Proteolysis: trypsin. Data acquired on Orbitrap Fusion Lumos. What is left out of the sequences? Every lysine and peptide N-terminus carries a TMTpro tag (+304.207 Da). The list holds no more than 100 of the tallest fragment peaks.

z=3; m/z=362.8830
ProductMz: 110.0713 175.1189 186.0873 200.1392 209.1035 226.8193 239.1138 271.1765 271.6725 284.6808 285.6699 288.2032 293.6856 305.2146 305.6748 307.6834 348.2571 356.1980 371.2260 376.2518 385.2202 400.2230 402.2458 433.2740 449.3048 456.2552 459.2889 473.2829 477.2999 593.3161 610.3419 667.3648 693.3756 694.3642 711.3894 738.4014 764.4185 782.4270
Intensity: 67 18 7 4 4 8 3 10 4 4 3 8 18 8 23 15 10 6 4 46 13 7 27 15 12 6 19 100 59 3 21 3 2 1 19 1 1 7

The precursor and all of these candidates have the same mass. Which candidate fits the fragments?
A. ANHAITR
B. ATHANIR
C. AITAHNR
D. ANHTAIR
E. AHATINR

B = ATHANIR. Series b and y, matched ions: 4 for A, 12 for B, 4 for C, 6 for D and 5 for E.

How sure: 0.99
Matched peaks: 110.0713 immonium H; 175.1189 y1; 186.0873 AN internal; 209.1035 HA internal; 239.1138 TH internal; 271.1765 y2-NH3; 288.2032 y2; 305.2146 intact tag; 305.6748 y5++; 307.6834 b3++; 348.2571 a1; 356.1980 y6++; 376.2518 b1; 385.2202 y3-NH3; 400.2230 b5++; 402.2458 y3; 449.3048 a2; 456.2552 y4-NH3; 459.2889 b2-H2O; 473.2829 y4; 477.2999 b2; 593.3161 y5-NH3; 610.3419 y5; 693.3756 y6-H2O; 694.3642 y6-NH3; 711.3894 y6